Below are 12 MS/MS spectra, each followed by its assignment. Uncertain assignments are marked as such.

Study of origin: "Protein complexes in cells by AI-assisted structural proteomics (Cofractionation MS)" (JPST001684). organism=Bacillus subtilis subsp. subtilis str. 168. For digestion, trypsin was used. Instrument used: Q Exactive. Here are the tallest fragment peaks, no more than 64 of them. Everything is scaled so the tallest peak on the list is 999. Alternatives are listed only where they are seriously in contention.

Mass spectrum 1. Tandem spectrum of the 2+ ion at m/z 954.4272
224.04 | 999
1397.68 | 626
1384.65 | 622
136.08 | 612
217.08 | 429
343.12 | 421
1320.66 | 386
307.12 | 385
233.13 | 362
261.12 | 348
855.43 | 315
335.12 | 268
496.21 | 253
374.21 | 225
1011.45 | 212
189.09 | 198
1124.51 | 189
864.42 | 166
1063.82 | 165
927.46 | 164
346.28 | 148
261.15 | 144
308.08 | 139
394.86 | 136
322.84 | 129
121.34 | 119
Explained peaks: imm(Y) (136.08); a2 (189.09); b2 (217.08); y2 (261.15); b4-H2O (343.12); internal PYI (374.21); y7 (864.42); y8 (1011.45); y11-CH4SO (1320.66); y11 (1384.65)
Rank 1: SESGYPYIM(ox)FQDNVNK
Chance of being right: 0.90
Modified residues: oxidation on M9; Precursor error: -0.5 ppm; Measured neutral mass: 1906.840 Da; Residues whose order the peaks leave open: S1-E2, S3-Y5, P6-I8, F10-V14, N15-K16

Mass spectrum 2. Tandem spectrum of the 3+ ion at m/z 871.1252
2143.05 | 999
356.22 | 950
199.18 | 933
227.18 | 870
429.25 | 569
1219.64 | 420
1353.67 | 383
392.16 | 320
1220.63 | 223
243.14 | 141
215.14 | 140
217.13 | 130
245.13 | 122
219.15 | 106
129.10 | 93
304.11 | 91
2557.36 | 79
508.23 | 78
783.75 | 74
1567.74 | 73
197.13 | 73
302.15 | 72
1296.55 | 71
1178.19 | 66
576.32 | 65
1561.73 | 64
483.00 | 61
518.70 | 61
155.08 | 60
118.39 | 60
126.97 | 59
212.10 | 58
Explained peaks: y1-H2O (129.10); internal PG (155.08); a2 (199.18); internal PN (212.10); internal IE-CO (215.14); internal FP-CO (217.13); b2 (227.18); internal IE (243.14); internal FP (245.13); internal PGF (302.15); b3 (356.22); y4 (429.25); internal FSC[+71.0371]V (508.23); y5 (576.32); y12 (1353.67); y19 (2143.05)
Rank 1: LIEIPGFSC[+71.0371]VKPEGAFYLFPNAK
Chance of being right: 0.90
Measured neutral mass: 2610.354 Da

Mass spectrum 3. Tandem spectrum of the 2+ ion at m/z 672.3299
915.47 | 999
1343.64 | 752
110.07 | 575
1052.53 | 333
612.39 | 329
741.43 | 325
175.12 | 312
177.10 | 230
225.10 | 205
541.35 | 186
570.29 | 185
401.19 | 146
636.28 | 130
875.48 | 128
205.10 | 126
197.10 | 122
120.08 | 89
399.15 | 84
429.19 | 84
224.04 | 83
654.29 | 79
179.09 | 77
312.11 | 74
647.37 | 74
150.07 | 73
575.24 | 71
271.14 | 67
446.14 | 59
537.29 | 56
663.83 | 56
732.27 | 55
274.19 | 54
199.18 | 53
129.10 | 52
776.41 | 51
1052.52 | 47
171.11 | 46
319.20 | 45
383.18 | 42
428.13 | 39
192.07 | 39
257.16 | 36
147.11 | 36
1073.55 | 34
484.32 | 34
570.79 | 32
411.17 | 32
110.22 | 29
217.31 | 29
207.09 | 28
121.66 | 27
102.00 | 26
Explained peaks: imm(H) (110.07); imm(F) (120.08); y1 (175.12); a2 (177.10); internal SH-CO (197.10); b2 (205.10); internal SH-H2O (207.09); internal SH (225.10); y2-NH3 (257.16); y2 (274.19); internal HC[+71.0371] (312.11); a4 (401.19); b4-H2O (411.17); b4 (429.19); y4 (484.32); y5 (541.35); y10^2 (570.29); y6 (612.39); b6 (732.27); y7 (741.43); y8 (915.47); y9 (1052.53)
Rank 1: GFSHC[+71.0371]EAGPLVR
Chance of being right: 0.90
Measured neutral mass: 1342.645 Da

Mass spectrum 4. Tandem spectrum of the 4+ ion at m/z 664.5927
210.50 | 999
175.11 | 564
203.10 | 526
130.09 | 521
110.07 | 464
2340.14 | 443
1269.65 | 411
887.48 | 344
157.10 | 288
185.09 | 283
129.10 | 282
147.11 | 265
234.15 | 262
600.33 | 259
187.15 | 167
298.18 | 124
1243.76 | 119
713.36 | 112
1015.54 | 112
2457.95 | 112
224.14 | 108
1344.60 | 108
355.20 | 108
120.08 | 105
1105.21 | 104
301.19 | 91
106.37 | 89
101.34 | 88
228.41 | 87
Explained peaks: imm(H) (110.07); imm(F) (120.08); y1-H2O (129.10); y1-NH3 (130.09); y1 (147.11); internal GV (157.10); a2 (175.11); b2-H2O (185.09); b2 (203.10); y2 (234.15); b3-H2O (298.18); b4-H2O (355.20); y8 (887.48); y10 (1015.54); y24 (2340.14)
Rank 1: TTIGFGSPNRAGTSGVHGAPLGKEESK
Chance of being right: 0.60
Measured neutral mass: 2654.342 Da

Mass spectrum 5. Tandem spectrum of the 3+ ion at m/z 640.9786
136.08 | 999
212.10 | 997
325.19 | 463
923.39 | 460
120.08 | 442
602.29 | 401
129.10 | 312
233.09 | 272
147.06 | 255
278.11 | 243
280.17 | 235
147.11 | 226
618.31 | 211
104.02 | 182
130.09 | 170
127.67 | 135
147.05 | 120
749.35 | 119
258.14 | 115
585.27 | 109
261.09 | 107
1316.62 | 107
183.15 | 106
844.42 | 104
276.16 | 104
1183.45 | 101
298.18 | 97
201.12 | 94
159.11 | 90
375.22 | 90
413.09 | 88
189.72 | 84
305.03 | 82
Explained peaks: y1-H2O (129.10); y1-NH3 (130.09); imm(Y) (136.08); y1 (147.11); internal LS (201.12); internal NP (212.10); y2-H2O (258.14); b2-NH3 (261.09); y2 (276.16); b2 (278.11); internal PLS-H2O (280.17); internal PLS (298.18); internal PNL (325.19); y3 (375.22); b5-NH3 (585.27); b5 (602.29); y5 (618.31); y6 (749.35); y7 (923.39)
Rank 1: YNPNLPLSVC[+71.0371]MENVEK
Chance of being right: 0.90
Measured neutral mass: 1919.914 Da

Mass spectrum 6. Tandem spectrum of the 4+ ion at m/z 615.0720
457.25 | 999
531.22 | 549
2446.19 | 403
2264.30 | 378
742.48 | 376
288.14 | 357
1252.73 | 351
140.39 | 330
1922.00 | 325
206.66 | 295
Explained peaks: b2 (288.14); y4 (457.25); b4 (531.22)
Rank 1: IC[+71.0371]DQISDSILDEILKKDPNAR
Chance of being right: 0.60
Measured neutral mass: 2456.259 Da

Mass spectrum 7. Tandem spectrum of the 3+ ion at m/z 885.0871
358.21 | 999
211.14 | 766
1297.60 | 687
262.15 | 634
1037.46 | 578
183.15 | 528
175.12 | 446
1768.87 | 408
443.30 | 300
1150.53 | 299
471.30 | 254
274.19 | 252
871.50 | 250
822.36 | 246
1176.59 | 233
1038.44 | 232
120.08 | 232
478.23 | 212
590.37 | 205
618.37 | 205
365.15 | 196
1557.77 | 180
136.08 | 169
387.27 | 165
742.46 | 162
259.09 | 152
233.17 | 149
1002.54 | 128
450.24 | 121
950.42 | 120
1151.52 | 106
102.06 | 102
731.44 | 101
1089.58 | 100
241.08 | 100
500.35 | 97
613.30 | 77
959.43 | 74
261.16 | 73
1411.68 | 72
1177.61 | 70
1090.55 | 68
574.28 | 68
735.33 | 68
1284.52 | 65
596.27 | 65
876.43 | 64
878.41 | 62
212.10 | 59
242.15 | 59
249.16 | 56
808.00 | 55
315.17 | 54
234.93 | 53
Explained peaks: imm(E) (102.06); y1 (175.12); y2 (274.19); y3 (387.27); y4 (500.35); y6 (742.46); y7 (871.50); b10-H2O (959.43); y8 (1002.54); y9 (1089.58); y10 (1176.59)
Rank 1: SSTETEAGTLIEEESSMEQNLIVR
Chance of being right: 0.90
Modified residues: none; Precursor error: -1.6 ppm; Measured neutral mass: 2652.239 Da; Residues whose order the peaks leave open: S1-E14, Q19-N20

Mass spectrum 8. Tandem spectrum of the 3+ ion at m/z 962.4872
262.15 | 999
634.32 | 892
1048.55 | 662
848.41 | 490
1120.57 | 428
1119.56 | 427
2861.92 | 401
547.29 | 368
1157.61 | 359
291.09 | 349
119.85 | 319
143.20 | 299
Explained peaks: y2 (262.15); y5 (547.29); y6 (634.32); y8 (848.41); y10 (1048.55); y11 (1119.56)
Rank 1: LLDNSGSEIGPGGGALSQLASIDVSGLDSR
Chance of being right: 0.60
Measured neutral mass: 2884.440 Da

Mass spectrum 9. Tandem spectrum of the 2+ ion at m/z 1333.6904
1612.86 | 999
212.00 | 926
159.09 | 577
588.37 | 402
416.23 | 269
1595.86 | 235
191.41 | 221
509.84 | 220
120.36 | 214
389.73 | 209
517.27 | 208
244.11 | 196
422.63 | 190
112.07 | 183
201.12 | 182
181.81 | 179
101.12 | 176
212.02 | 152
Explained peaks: imm(W) (159.09); b2 (201.12); internal GW (244.11); y6 (588.37); y16-NH3 (1595.86); y16 (1612.86)
Rank 1: TVGWFTAQYPVVLDISDADASAVIK
Chance of being right: 0.60
Measured neutral mass: 2665.366 Da

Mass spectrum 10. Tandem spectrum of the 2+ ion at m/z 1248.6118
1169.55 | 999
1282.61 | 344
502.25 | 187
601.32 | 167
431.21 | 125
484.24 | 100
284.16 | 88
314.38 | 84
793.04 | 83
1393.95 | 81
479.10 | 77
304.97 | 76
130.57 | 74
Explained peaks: b3-H2O (284.16); b4 (431.21); b5-H2O (484.24); b5 (502.25); b6 (601.32); y10 (1169.55)
Rank 1: STIEAVLEENQLPAESAEQFYK
Chance of being right: 0.60
Measured neutral mass: 2495.209 Da

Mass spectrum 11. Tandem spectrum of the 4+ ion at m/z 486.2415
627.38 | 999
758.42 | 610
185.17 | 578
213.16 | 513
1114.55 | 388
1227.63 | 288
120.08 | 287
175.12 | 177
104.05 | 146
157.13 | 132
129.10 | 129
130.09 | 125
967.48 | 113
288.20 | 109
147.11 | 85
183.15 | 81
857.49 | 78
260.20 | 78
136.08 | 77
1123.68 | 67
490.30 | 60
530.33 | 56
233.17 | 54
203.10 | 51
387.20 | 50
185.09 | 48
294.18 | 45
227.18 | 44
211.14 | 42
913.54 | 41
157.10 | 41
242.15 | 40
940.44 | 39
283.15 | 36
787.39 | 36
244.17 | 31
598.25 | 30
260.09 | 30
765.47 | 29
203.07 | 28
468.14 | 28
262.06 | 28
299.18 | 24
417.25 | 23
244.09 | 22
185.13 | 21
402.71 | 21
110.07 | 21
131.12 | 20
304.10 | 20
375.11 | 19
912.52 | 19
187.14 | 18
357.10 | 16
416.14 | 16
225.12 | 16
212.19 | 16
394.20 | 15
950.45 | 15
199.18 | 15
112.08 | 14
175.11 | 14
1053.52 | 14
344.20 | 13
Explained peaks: imm(F) (120.08); imm(Y) (136.08); y1 (175.12); b2-NH3 (225.12); b2 (242.15); internal GDS (260.09); internal DGDS (375.11); y3 (387.20); y6-NH3^2 (394.20); y6^2 (402.71); internal QDGD (416.14); b6-H2O (598.25); y6-NH3 (787.39); y7-NH3 (950.45); y7 (967.48); y8 (1114.55); y9 (1227.63)
Rank 1: IQDGDSVIFYNFRPDR
Chance of being right: 0.90
Modified residues: none; Precursor error: -0.6 ppm; Measured neutral mass: 1940.937 Da; Residues whose order the peaks leave open: I1-Q2, D3-V7, N11-R13, P14-D15

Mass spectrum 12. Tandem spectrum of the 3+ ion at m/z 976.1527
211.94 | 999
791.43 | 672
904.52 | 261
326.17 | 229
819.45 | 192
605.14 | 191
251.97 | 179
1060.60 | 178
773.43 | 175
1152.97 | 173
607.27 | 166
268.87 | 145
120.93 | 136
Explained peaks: internal PLD (326.17); y7-H2O (773.43); y7 (791.43); b7 (819.45); y8 (904.52); y10 (1060.60)
Rank 1: LPSNFFIWATM(ox)NNADQGVLPLDTAFK
Chance of being right: 0.60
Measured neutral mass: 2925.436 Da